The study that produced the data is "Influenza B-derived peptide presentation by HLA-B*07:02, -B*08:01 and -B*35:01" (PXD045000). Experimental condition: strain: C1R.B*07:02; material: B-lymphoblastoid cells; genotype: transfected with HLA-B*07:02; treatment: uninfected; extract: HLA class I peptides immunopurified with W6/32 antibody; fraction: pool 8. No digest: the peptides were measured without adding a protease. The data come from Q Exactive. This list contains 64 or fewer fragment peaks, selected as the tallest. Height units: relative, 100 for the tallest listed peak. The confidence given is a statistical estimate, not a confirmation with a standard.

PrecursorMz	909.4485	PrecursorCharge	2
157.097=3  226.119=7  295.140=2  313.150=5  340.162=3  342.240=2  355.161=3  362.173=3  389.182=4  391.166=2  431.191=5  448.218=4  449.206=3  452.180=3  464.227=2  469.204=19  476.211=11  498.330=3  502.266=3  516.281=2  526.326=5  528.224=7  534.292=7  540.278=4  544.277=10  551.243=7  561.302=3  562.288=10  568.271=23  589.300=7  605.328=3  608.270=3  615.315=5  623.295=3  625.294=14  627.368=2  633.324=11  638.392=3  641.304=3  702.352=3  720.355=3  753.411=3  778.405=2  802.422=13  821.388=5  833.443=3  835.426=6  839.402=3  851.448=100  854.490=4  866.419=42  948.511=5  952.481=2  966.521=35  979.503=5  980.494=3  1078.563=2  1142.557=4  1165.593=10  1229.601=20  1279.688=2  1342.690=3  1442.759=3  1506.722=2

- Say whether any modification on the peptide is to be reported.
  Yes, as follows: oxidation on M13.

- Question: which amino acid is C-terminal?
  It is alanine (A).

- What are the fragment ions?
  866.419 y8, 1229.601 y11, 802.422 y8-CH4SO, 476.211 b4, 226.119 y3-H2O, 589.300 b5, 528.224 y5, 615.315 y11 2+, 979.503 y9, 821.388 b7-H2O, 313.150 b3, 389.182 internal PQY, 1142.557 y10, 448.218 a4, 1342.690 y12, 839.402 b7, 623.295 internal PQIHM[+15.9949], 561.302 a5, 157.097 a2, 502.266 internal PQYI, 641.304 y6, 295.140 b3-H2O, 1078.563 y10-CH4SO, 952.481 b8, 391.166 y4, 464.227 y5-CH4SO

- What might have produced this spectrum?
  SPQYISYIPQIHM[+15.9949]GPA
Probability: 99%

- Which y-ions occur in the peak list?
  y4, y5, y6, y8, y9, y10, y11 and y12.

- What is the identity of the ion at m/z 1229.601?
  The peak at m/z 1229.601 is the ion y11, which here means the last 11 residues (SYIPQIHMGPA), charge 1+.